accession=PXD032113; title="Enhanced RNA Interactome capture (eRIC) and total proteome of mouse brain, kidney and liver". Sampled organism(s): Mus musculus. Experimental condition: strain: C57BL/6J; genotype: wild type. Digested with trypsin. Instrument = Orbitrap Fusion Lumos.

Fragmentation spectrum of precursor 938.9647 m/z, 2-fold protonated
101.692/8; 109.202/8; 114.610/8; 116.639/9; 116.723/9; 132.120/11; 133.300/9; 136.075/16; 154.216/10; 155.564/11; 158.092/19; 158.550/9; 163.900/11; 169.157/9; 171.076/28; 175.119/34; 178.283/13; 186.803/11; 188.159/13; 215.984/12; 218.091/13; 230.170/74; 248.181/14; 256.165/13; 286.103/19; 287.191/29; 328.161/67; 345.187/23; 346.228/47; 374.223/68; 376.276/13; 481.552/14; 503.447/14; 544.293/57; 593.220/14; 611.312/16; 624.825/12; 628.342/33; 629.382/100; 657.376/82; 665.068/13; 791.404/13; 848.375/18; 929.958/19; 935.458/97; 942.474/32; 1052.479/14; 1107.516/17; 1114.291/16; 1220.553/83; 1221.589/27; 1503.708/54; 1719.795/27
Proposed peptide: (+229.16)-GSP(+15.99)GIP(+15.99)GDSGYP(+15.99)GLP(+15.99)GR
Probability correct: 75%
Matched peaks: {"immonium Y": 136.075, "y1-17": 158.092, "int. P(+15.99)G": 171.076, "y1": 175.119, "tag ion": 230.170, "int. P(+15.99)GD": 286.103, "b1": 287.191, "y3-17": 328.161, "y3": 345.187, "a2": 346.228, "b2": 374.223, "b4": 544.293, "int. P(+15.99)GDSGY": 593.220, "y6-17": 611.312, "y6": 628.342, "a5": 629.382, "b5": 657.376, "y7": 791.404, "precursor-18(2+)": 929.958, "y9": 935.458, "b8": 942.474, "y11": 1107.516, "y12": 1220.553, "y15": 1503.708}